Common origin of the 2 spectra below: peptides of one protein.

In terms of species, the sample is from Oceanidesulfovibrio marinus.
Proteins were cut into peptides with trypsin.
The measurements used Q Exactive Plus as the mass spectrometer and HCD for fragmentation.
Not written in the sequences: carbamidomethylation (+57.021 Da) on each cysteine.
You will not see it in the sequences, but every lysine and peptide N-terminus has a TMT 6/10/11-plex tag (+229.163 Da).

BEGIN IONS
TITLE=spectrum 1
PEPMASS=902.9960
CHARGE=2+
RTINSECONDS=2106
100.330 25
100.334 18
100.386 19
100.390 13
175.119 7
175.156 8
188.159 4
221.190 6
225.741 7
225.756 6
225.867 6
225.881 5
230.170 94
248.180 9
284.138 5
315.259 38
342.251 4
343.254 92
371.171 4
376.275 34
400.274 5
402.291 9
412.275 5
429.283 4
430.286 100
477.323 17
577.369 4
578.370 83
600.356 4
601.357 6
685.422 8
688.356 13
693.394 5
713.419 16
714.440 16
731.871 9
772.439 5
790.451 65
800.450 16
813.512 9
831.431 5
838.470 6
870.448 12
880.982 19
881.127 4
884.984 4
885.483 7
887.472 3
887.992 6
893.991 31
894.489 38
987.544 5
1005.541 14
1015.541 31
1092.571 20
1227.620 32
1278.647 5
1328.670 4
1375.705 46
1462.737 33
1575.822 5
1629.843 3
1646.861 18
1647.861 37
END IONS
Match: ISPWSTNPDTTK
Estimated confidence: 99%
Annotated peaks: 376.275: y(1), 477.323: y(2), 578.370: y(3), 693.394: y(4), 790.451: y(5), 1005.541: y(7), 1092.571: y(8), 1278.647: y(9), 1375.705: y(10), 688.356: y(10)²⁺, 1462.737: y(11), 731.871: y(11)²⁺, 343.254: b(1), 430.286: b(2), 713.419: b(4), 800.450: b(5), 1015.541: b(7), 1227.620: b(9), 1328.670: b(10), 772.439: y(5)-H2O, 887.472: y(6)-NH3, 412.275: b(2)-H2O, 315.259: a(1), 402.291: a(2), 685.422: a(4), 987.544: a(7), 893.991: precursor-H2O²⁺, 894.489: precursor-NH3²⁺, 284.138: internal PW, 371.171: internal SPW, 230.170: cleaved tag

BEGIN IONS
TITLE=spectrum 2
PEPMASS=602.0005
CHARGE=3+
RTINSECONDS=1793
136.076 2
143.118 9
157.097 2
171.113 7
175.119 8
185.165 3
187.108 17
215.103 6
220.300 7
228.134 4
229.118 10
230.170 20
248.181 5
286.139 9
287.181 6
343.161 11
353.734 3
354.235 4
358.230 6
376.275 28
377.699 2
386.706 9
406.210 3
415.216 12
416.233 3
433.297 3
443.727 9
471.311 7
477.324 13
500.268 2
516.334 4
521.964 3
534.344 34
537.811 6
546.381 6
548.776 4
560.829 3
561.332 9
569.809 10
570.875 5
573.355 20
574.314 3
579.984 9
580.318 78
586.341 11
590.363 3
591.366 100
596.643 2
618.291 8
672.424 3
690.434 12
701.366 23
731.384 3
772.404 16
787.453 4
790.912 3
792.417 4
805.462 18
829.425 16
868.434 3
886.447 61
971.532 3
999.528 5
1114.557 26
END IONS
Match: QIN(deam)DAGGIDVGGTK
Estimated confidence: 99%
Annotated peaks: 376.275: y(1), 477.324: y(2), 534.344: y(3), 591.366: y(4), 690.434: y(5), 805.462: y(6), 358.230: b(1), 471.311: b(2), 586.341: b(3), 701.366: b(4), 772.404: b(5), 829.425: b(6), 886.447: b(7), 999.528: b(8), 1114.557: b(9), 516.334: y(3)-H2O, 573.355: y(4)-H2O, 287.181: y(4)-H2O²⁺, 672.424: y(5)-H2O, 787.453: y(6)-H2O, 868.434: b(7)-H2O, 971.532: a(8), 143.118: internal GI-CO, 157.097: internal VG, 171.113: internal GI, 187.108: internal DV-CO, 215.103: internal DV, 228.134: internal GGI, 229.118: internal IN(deam), 286.139: internal GID, 343.161: internal GGID, 230.170: cleaved tag

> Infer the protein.
ABC transporter substrate-binding protein (DQK91_13695, A0A6P1ZF97).

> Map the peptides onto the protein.
QINDAGGIDVGGTK (53-66), ISPWSTNPDTTK (123-134).

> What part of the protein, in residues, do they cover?
Coverage 7% (26/385 residues).